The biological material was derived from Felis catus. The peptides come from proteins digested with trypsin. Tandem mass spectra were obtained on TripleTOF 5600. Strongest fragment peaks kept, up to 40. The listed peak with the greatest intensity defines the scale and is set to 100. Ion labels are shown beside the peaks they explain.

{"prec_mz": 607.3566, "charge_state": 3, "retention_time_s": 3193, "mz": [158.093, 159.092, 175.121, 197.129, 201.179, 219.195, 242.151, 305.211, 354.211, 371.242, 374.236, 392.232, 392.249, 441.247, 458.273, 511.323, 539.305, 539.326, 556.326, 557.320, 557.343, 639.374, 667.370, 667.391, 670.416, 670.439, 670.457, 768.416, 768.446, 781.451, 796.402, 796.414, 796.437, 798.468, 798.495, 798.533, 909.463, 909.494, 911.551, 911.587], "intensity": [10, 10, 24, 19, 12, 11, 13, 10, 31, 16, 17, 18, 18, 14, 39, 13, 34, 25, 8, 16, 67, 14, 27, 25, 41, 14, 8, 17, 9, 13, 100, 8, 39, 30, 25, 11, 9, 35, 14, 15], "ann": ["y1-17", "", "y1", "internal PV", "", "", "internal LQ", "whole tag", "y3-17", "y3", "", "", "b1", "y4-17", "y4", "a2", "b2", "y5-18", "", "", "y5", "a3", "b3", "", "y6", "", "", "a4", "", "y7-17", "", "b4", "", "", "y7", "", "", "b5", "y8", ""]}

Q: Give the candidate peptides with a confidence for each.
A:
* [iTRAQ8plex]-SFQEILQIVSPVR | 0.99

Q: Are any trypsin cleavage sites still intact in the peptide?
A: No missed sites.

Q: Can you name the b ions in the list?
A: b1, b2, b3, b4 and b5.

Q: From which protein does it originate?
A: Protein MON2 homolog (MON2, A0ABI7XLF8), residues 1169 to 1181.